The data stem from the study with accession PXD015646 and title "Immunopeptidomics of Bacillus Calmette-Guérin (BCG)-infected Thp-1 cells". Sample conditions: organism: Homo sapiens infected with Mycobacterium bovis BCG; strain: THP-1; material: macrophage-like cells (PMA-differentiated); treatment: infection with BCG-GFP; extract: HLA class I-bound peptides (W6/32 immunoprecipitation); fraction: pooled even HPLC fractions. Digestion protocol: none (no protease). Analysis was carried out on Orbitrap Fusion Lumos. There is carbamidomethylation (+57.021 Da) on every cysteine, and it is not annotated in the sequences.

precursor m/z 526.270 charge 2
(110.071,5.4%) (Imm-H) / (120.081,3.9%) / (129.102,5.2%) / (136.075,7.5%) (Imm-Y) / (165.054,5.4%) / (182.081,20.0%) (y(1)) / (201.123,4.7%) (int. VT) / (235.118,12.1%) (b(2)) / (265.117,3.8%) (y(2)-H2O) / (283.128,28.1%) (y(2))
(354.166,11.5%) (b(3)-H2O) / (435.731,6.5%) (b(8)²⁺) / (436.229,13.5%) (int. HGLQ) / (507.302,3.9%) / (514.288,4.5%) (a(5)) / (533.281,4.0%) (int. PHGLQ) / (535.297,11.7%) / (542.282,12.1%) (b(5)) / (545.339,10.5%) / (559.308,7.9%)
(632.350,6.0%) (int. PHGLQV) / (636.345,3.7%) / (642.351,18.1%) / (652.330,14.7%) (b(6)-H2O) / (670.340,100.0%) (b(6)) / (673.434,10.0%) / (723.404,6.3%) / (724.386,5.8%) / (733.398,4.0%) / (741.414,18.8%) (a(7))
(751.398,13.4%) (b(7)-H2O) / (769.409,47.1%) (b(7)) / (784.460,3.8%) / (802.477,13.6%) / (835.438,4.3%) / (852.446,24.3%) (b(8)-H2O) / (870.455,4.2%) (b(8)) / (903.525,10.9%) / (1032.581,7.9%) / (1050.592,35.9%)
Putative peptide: HPHGLQVTY [secure]
Elemental formula: C48H70N14O13
Calculated mass: 1050.5247 Da
Share of listed intensity explained: 68%
Protein: Arf-GAP with dual PH domain-containing protein 1 (ADAP1, O75689)
Neutral mass: 1050.525 Da